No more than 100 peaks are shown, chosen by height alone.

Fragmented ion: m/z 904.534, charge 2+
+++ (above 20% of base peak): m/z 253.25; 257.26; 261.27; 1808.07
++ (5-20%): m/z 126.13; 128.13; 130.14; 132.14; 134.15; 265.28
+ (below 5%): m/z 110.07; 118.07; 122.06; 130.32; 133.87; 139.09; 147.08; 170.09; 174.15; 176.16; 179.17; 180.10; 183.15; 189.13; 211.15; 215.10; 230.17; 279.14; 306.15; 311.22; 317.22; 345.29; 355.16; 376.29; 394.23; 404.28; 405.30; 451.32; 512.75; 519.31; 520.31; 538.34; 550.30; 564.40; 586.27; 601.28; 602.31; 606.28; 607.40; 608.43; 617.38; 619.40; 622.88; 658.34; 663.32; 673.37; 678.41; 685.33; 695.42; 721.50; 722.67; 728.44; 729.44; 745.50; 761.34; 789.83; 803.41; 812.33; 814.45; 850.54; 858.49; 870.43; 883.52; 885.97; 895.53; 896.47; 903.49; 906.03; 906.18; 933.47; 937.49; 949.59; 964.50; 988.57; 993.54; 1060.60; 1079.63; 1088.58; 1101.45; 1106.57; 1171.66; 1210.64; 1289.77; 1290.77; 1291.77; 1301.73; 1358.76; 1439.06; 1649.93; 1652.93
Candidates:
1. (+304.21)-VDPIETELGVK(+304.21) | 0.90
Modified residues: a TMTpro tag on the N-terminus and a TMTpro tag on K11 | Share of listed intensity explained: 60% | Bond coverage: 7 of 10 | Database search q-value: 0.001
Matched peaks:
mz,ion
126.13,reporter
128.13,reporter
130.14,reporter
132.14,reporter
134.15,reporter
404.28,b1
451.32,y1
519.31,b2
520.31,b2 isotope
607.40,y3
729.44,b4
858.49,b5
895.53,prec-H2O 2+
1079.63,y7
1088.58,b7
1289.77,y9
1290.77,y9 isotope
1291.77,y9 2nd isotope
1808.07,prec

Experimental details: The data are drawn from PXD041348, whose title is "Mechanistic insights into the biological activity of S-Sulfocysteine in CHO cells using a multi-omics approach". Species sampled: Cricetulus griseus. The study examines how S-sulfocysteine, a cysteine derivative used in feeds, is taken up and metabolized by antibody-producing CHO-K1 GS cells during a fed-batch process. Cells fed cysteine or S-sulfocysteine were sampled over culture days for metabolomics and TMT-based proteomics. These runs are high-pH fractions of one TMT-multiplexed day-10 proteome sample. The protein sample was treated with trypsin for digestion. Acquired on timsTOF Pro.